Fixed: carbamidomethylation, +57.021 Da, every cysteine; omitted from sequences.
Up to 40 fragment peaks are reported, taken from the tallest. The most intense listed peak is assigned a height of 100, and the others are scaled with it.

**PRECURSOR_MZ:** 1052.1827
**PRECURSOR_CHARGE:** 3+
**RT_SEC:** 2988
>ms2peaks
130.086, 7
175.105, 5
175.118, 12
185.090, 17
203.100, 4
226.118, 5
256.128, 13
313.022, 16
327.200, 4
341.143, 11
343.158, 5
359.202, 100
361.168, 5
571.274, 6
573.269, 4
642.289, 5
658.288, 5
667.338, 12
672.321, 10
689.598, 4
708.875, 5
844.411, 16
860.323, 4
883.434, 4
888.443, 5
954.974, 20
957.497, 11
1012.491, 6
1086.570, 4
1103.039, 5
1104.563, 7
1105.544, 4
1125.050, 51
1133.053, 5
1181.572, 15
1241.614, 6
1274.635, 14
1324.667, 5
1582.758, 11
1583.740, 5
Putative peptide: TTASMVSVLPQDPTQPCVHFLTATPDPSR as its M+1 isotope
Match confidence: 90%
Mods: only the fixed ones; Elemental formula: C136H217N37O45S2; Explained intensity: 53%; Bond coverage: 10 of 28; Observed mass: 3153.526 Da (M+1 peak); Residues the ladder does not order: A3-S4, M5-V18, T22-A23, P25-D26, P27-S28
Peak annotations: 175.118 (y1); 359.202 (y3); 571.274 (y5); 672.321 (y6); 844.411 (y8); 957.497 (y9); 1104.563 (y10); 1241.614 (y11); 203.100 (b2); 361.168 (b4); 1086.570 (y10-H2O); 185.090 (b2-H2O); 256.128 (b3-H2O); 343.158 (b4-H2O); 573.269 (b6-H2O); 175.105 (a2); 226.118 (internal-PQ); 341.143 (internal-PQD)

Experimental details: The sample was prepared from Homo sapiens. Cleavage enzyme: trypsin. Fragmentation used: HCD.